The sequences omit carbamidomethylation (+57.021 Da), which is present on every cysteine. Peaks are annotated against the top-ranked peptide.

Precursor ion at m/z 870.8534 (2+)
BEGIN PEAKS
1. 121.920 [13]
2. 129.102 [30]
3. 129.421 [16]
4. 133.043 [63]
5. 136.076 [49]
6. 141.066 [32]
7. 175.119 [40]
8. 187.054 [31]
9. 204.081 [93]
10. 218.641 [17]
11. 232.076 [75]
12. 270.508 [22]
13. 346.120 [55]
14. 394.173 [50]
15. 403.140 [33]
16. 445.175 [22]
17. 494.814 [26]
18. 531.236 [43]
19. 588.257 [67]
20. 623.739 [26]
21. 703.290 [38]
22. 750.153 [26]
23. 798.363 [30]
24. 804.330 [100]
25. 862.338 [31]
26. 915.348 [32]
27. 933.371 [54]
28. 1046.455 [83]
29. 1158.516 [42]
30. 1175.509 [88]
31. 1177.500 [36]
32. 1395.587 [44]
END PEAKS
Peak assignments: 394.17 is y3, 531.24 is y4, 588.26 is y5, 703.29 is y6, 804.33 is y7, 933.37 is y8, 1046.46 is y9, 1175.51 is y10, 1395.59 is y12, 232.08 is b2, 346.12 is b3, 403.14 is b4, 129.10 is y1-H2O, 915.35 is y8-H2O, 133.04 is a1, 204.08 is a2, 862.34 is p-NH3 2+, 136.08 is imm(Y)
Ranking:
1) CANGYELETDGHSCK [99%]
Elemental formula: C69H105N21O28S2
Explained intensity: 73%
Bond coverage: 11 of 14
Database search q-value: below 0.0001
Residues whose order the peaks leave open: C1-A2, S13-K15

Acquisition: Peptides were generated by digestion with trypsin. The peptide ions were fragmented by HCD.